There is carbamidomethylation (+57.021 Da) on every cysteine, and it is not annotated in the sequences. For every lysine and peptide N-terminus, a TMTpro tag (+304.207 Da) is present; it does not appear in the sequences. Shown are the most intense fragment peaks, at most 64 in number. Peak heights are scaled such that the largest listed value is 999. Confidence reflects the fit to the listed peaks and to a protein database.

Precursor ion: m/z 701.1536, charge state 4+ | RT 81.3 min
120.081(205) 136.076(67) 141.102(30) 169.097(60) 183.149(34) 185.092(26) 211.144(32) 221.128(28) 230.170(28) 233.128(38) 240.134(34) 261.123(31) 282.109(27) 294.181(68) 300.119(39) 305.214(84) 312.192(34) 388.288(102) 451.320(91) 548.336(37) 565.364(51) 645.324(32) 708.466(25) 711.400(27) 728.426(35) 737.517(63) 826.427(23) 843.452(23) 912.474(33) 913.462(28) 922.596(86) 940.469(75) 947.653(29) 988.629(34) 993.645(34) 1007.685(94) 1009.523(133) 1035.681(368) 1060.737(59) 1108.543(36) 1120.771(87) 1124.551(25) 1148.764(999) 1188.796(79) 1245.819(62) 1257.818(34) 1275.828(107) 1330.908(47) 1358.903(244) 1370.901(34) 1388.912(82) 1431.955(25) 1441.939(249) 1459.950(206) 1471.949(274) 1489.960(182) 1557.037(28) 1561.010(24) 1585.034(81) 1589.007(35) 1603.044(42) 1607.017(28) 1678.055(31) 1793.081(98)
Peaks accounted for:
451.320,y1 +K
565.364,y2 +N
728.426,y3 +Y
843.452,y4 +D
912.474,y5 +S[-18.0106]
1009.523,y6 +P
1124.551,y7 +D
737.517,b1 +K
922.596,b3 +QG
1035.681,b4 +L
1148.764,b5 +L
1245.819,b6 +P
1358.903,b7 +L
1459.950,b8 +T
1607.017,b9 +F
1678.055,b10 +A
1793.081,b11 +D
548.336,y2-NH3
711.400,y3-NH3
826.427,y4-NH3
1441.939,b8-H2O
1589.007,b9-H2O
1007.685,a4
1120.771,a5
1330.908,a7
1431.955,a8
183.149,int. LP-CO
211.144,int. LP
282.109,int. DPS[-18.0106]
294.181,int. PLT-H2O
312.192,int. PLT
645.324,int. PLTFAD
120.081,immonium F
136.076,immonium Y
305.214,cleaved tag
Best candidate: KQGLLPLTFADPS[-18.0106]DYNK
P(correct): 0.90
Close rivals: nothing close
Mods: dehydration on S13
Chemical formula: C111[13C]21H208N24[15N]6O35
Error: -3.3 ppm
From protein: Aconitate hydratase, mitochondrial (Aco2, Q9ER34)
Protein positions: 701-717
Measured neutral mass: 2800.585 Da
Residues the ladder does not order: Q2-G3

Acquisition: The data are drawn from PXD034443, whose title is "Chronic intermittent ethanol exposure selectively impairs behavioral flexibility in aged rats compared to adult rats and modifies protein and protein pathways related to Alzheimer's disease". The material is from Rattus norvegicus. Experimental condition: material: hippocampus; time: young adult (8 weeks old at start); tmt mix: ethanol gavage and water gavage rats; fraction: 18. The digesting enzyme was trypsin. What were the spectra measured on? Q Exactive HF.